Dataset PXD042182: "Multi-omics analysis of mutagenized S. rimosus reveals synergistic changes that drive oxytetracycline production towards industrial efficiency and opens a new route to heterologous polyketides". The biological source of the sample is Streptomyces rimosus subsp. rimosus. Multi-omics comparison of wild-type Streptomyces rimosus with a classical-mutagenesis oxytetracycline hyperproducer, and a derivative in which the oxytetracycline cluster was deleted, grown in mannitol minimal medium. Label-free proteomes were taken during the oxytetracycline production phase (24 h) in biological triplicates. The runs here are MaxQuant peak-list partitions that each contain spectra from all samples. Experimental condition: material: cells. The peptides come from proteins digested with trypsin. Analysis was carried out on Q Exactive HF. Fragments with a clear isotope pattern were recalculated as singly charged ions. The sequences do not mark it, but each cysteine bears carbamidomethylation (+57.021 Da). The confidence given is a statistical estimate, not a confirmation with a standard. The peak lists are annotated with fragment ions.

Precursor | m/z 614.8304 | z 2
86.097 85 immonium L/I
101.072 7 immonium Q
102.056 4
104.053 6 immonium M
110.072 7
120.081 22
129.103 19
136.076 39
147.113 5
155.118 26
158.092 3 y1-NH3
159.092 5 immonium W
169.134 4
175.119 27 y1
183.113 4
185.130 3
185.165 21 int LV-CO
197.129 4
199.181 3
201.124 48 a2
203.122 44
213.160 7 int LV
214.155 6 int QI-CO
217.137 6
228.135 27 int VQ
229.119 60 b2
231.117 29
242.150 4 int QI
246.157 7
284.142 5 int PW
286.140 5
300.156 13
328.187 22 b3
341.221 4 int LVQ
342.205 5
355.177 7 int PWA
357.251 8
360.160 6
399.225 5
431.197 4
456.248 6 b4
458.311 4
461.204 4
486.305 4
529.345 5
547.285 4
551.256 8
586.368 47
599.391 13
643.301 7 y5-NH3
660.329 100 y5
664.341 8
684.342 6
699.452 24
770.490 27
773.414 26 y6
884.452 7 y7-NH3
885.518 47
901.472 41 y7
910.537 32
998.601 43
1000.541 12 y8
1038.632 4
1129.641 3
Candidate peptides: {"DLVQIPWAMR": "99%"}
PTMs: none | Molecular formula: C56H89N15O14S | Mass error: +2.3 ppm | Bond coverage: 5 of 9 | Protein match: GTPase Der (der, A0ABY3ZAF7) | Protein positions: 362-371 | Protein's organism: Streptomyces rimosus | Observed mass: 1227.646 Da | Stretches of unproven order: D1-L2, P6-M9